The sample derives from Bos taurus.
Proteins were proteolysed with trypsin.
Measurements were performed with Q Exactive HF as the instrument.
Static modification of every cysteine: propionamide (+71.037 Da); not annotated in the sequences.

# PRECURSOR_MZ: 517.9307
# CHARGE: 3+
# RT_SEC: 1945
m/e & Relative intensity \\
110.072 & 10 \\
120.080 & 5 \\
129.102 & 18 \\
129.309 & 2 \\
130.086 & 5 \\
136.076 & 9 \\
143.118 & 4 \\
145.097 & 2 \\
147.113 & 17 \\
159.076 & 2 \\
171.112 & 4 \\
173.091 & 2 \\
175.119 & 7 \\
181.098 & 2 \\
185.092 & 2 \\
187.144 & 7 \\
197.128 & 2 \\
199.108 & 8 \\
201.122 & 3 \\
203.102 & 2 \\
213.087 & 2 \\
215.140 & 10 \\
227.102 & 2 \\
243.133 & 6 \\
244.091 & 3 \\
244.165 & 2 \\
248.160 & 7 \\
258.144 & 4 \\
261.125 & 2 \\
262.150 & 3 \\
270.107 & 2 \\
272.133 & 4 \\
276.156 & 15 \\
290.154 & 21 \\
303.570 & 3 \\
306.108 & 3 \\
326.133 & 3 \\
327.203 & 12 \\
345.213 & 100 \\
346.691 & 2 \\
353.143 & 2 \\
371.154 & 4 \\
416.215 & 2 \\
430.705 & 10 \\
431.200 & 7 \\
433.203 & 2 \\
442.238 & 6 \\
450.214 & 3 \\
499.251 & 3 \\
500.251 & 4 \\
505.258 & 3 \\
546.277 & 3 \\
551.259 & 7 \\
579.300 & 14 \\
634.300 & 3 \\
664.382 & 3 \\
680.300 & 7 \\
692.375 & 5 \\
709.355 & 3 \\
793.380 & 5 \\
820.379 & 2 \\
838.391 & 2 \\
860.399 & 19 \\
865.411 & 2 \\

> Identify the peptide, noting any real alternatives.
{"RN[Deamidated]GLHLPEETQEK": 0.99}

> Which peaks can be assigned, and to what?
immonium H 110.07, y1-18 129.10, y1-17 130.09, y1 147.11, y2-18 258.14, b2 272.13, y2 276.16, b5^2 290.15, b6^2 346.69, y7^2 430.71, b4 442.24, y4 505.26, b5 579.30, y5 634.30, a6 664.38, b6 692.38, y7 860.40

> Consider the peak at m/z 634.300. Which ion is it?
Ion: y5. m/z: 634.300. Corresponds to the last 5 residues (ETQEK), charge 1+.

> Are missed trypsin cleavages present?
The number of missed sites is 1: after R1.

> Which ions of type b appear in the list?
b2, b4, b5 and b6.

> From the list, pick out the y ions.
y1, y2, y4, y5 and y7.